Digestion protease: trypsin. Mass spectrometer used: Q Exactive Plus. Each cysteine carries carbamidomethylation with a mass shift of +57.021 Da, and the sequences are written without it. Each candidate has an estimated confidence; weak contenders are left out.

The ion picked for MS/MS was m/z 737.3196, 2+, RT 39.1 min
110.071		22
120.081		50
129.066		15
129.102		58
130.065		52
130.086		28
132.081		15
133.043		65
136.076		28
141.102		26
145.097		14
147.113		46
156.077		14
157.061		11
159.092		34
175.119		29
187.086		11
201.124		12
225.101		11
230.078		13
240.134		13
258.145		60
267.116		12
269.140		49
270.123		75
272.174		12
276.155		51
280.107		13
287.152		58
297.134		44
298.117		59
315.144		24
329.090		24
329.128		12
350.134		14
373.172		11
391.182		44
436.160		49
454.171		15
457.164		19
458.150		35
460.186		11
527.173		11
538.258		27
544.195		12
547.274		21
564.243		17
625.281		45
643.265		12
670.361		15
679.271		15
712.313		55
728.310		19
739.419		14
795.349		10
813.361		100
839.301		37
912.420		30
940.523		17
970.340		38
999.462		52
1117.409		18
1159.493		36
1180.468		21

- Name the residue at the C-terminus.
  Lysine [K].

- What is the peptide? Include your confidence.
  QWCSVTSSFDEK (99%)

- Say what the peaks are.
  {"120.081": "F immonium", "129.102": "y1-H2O+", "130.086": "y1-NH3+", "133.043": "C(cam) immonium", "147.113": "y1+", "159.092": "W immonium", "201.124": "internal VT", "258.145": "y2-H2O+", "276.155": "y2+", "287.152": "a2+", "297.134": "b2-H2O+", "298.117": "b2-NH3+", "315.144": "b2+", "350.134": "internal SFD", "373.172": "y3-H2O+", "391.182": "y3+", "457.164": "b3-H2O+", "458.150": "b3-NH3+", "544.195": "b4-H2O+", "625.281": "y5+", "643.265": "b5-H2O+", "712.313": "y6+", "728.310": "parent-H2O++", "795.349": "y7-H2O+", "813.361": "y7+", "999.462": "y9+", "1159.493": "y10+", "1180.468": "b10-H2O+"}
Probably co-isolated: GANDFMCDEMER [z=2] - b2+ 129.066, y1+ 175.119, y4+ 564.243, y5+ 679.271, y6+ 839.301, y7+ 970.340, y8+ 1117.409